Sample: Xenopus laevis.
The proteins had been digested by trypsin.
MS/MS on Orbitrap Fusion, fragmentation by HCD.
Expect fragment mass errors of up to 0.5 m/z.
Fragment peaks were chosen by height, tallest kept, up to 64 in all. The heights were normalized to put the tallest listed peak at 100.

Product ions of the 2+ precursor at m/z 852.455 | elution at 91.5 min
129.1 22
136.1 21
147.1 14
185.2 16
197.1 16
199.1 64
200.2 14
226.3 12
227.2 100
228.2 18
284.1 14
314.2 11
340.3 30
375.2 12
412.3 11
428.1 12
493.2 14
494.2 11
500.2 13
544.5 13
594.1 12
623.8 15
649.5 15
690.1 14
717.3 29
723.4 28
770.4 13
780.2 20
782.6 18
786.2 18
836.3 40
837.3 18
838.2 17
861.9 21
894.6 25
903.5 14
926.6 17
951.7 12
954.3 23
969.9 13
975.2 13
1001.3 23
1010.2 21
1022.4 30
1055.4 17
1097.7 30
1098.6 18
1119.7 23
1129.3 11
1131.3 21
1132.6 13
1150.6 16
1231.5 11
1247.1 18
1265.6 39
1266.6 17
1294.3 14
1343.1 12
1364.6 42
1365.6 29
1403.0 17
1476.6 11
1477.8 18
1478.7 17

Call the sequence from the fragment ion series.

The neutral mass of the precursor (m/z 852.455, 2+) is 1702.895 Da.

y ladder (C-terminus first), start = water + proton (19.018):
y1 147.1: +128.1 = K/Q
y? 493.2: +346.1 = a gap, not read here
y? 594.1: +100.9 = T
y? 723.4: +129.3 = E
y? 836.3: +112.9 = L/I
y? 1022.4: +186.1 = W
y? 1150.6: +128.2 = K/Q
y? 1265.6: +115.0 = D
y? 1364.6: +99.0 = V
y? 1477.8: +113.2 = L/I
Last y ion to whole peptide (MH+): 226.1 = a mass that would fit E + P, or L/I + L/I

The b ladder begins at 1.007 (a proton) and is read from the N-terminus:
b2 227.2: +226.2 = a mass that would fit E + P, or L/I + L/I
b3 340.3: +113.1 = L/I

Partial sequence: <226.2>LVD(K/Q)WLET<346.1>(K/Q). Mass does not tell L from I, so L stands for either.

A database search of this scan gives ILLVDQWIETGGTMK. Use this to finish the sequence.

- IL: calculated 226.168, observed 226.2
- GGTM: calculated 346.131, observed 346.1
Whole peptide: calculated 1702.896 Da, measured 1702.895.

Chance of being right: 99%
Interpreted peaks:
- y(1)-H2O, 129.1
- y(1), 147.1
- a(2), 199.1
- b(2), 227.2
- b(3), 340.3
- y(5), 493.2
- y(6), 594.1
- y(7), 723.4
- y(8), 836.3
- y(8) isotope, 837.3
- y(9), 1022.4
- y(10)-H2O, 1132.6
- y(10), 1150.6
- y(11), 1265.6
- y(11) isotope, 1266.6
- y(12), 1364.6
- y(12) isotope, 1365.6
- y(13), 1477.8
- y(13) isotope, 1478.7